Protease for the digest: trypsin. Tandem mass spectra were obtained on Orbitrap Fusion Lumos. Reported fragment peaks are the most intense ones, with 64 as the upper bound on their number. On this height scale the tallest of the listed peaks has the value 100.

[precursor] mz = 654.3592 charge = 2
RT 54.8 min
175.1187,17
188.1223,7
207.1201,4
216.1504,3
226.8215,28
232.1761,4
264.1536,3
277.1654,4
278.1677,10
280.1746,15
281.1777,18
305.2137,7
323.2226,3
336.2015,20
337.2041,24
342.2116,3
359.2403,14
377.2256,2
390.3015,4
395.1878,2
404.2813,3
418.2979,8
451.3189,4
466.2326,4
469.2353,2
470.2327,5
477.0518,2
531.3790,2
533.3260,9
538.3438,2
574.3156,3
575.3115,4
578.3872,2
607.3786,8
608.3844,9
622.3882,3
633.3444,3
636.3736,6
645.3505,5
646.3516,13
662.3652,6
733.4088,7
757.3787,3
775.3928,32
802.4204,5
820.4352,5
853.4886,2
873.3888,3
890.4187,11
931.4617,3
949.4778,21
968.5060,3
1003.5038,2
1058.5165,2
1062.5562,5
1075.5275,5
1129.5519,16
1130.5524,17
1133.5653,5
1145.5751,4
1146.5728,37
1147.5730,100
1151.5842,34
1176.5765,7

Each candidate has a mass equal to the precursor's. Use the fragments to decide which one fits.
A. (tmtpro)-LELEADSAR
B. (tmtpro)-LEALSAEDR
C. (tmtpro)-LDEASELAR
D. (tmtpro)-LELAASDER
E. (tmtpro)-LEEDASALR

Chosen: C ((tmtpro)-LDEASELAR). How many b and y ions does each candidate match? 4 for A, 3 for B, 13 for C, 3 for D and 5 for E.

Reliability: very strong, 99%
Labelled peaks:
- 175.12: y1 +R
- 359.24: y3 +LA
- 575.31: y5 +SE
- 646.35: y6 +A
- 775.39: y7 +E
- 890.42: y8 +D
- 418.30: b1 +(tmtpro)-L
- 533.33: b2 +D
- 662.37: b3 +E
- 733.41: b4 +A
- 820.44: b5 +S
- 949.48: b6 +E
- 1062.56: b7 +L
- 342.21: y3-NH3
- 757.38: y7-H2O
- 873.39: y8-NH3
- 802.42: b5-H2O
- 931.46: b6-H2O
- 390.30: a1
- 645.35: precursor-H2O^2
- 305.21: intact tag